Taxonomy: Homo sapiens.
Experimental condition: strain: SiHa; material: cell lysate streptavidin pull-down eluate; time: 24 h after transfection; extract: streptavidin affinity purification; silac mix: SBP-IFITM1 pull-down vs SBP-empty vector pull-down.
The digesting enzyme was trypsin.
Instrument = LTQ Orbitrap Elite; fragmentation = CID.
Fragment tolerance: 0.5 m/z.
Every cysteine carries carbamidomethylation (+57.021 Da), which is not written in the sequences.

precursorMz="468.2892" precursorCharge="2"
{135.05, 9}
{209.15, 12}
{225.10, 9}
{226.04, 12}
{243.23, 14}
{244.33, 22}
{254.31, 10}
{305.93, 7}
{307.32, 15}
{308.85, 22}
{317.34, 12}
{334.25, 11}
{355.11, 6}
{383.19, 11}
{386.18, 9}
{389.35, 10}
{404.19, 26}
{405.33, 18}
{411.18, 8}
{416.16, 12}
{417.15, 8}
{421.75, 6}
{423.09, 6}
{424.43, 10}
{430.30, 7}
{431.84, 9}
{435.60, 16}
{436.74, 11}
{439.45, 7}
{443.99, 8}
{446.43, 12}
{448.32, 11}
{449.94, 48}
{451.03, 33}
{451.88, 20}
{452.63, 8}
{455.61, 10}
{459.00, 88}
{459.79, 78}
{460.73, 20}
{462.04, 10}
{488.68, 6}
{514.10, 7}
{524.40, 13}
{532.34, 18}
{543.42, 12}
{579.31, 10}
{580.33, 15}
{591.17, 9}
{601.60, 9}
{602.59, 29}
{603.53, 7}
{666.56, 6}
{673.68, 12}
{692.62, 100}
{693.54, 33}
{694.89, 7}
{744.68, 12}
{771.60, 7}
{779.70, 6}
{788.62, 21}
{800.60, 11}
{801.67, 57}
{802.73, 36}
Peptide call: K(+6)GAAPTPPGK(+6), 0.99
PTMs: a heavy SILAC label on K1 and a heavy SILAC label on K10
Elemental formula: C29[13C]12H70N12O12
Calculated mass: 934.5639 Da
Precursor error: -0.0 ppm
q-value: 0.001
Protein match: Treacle protein (TCOF1, Q13428)
Observed mass: 934.564 Da
Order not shown by the fragments: P5-T6, P8-K10
Fragment annotation:
459.00,parent-H2O++
801.67,y9
802.73,y9 13C
602.59,y6
532.34,b6
307.32,y3
744.68,y8
673.68,y7
317.34,b4-NH3
334.25,b4
603.53,y6 13C